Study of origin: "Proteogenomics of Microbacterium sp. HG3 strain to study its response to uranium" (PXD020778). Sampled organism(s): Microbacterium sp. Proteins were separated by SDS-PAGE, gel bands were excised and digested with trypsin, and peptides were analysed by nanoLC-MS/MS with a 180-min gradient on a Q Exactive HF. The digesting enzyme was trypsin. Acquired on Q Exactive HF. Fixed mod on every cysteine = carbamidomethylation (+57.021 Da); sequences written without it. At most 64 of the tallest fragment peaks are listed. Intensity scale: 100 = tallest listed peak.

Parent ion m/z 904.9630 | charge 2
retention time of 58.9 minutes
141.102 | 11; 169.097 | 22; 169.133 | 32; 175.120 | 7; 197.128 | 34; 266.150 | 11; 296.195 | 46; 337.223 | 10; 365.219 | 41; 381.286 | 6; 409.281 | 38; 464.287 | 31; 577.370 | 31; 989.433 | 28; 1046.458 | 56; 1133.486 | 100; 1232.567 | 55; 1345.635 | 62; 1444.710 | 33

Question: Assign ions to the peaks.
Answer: 141.10 -> a2, 169.10 -> b2, 169.13 -> internal-PV-CO, 175.12 -> y1, 197.13 -> internal-PV, 266.15 -> b3, 296.20 -> internal-PVV, 337.22 -> a4, 365.22 -> b4, 409.28 -> internal-PVVL, 464.29 -> b5, 577.37 -> b6, 989.43 -> y8, 1046.46 -> y9, 1133.49 -> y10, 1232.57 -> y11, 1345.64 -> y12, 1444.71 -> y13

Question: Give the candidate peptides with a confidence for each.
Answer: PAPVVLVSGPEEVCAER
Assignment confidence: 99%

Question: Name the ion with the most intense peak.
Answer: m/z 1133.486 is identified as y10, representing the last 10 residues (SGPEEVCAER), charge 1+.

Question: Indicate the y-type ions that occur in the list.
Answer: y1, y8, y9, y10, y11, y12 and y13.